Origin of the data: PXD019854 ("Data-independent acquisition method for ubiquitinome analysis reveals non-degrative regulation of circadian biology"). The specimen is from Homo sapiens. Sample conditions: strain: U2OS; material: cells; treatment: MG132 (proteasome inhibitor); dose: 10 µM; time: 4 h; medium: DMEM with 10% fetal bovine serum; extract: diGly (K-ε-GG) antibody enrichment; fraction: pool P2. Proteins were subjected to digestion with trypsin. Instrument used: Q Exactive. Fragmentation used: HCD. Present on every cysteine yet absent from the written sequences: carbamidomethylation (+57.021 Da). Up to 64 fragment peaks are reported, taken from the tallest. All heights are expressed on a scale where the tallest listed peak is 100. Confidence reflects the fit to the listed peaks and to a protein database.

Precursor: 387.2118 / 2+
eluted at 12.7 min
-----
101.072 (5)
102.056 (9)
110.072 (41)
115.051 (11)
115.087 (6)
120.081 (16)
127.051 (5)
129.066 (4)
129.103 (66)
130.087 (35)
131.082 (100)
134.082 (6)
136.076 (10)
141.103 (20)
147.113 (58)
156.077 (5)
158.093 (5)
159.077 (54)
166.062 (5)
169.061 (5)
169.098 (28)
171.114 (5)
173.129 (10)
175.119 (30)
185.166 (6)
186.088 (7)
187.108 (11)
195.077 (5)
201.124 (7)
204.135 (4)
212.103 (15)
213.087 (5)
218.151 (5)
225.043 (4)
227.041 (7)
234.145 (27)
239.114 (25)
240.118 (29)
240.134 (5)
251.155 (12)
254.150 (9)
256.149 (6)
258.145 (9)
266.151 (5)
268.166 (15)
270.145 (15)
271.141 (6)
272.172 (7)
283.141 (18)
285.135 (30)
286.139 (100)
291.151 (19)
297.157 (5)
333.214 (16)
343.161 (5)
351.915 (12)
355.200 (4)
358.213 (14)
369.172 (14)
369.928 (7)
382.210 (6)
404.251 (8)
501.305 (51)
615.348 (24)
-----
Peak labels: {"147.113": "y1 +K", "234.145": "y2 +S", "333.214": "y3 +V", "404.251": "y4 +A", "501.305": "y5 +P", "251.155": "y5^2", "615.348": "y6 +N", "159.077": "b2 +SA", "129.103": "y1-H2O", "130.087": "y1-NH3", "131.082": "a2", "240.134": "int. AVS-H2O", "258.145": "int. AVS", "268.166": "int. PAV", "283.141": "int. ANP", "355.200": "int. PAVS", "382.210": "int. NPAV"}
Peptide call: SANPAVSK
Chance of being right: 0.99
Mods: none
Chemical formula: C32H56N10O12
Calculated mass: 772.4079 Da
Mass error: +1.5 ppm
Share of listed intensity explained: 45%
Bond coverage: 6 of 7
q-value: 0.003
Organism: Homo sapiens
Precursor neutral mass: 772.409 Da
Order not fixed by the main ion series: S1-A2